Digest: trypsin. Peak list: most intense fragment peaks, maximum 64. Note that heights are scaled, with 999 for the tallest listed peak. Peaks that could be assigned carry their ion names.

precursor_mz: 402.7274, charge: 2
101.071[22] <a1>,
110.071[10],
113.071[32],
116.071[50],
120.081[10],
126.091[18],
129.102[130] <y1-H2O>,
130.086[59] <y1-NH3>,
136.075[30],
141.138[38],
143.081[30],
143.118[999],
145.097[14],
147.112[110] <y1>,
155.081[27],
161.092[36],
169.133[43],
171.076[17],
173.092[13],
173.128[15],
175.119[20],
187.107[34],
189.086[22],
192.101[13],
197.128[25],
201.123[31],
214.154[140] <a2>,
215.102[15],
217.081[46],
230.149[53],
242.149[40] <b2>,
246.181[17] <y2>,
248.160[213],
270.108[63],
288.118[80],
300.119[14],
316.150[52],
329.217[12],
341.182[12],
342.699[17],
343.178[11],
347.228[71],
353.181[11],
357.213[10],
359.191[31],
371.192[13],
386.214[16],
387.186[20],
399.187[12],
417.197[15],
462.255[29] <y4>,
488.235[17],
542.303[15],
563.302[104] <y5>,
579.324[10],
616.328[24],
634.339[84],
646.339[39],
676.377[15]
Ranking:
1. QLTESVK | low, 45%
2. DVKDTVK | very low, 25%
3. QLTDLSK | very low, 5%
4. QITDLSK | very low, 5%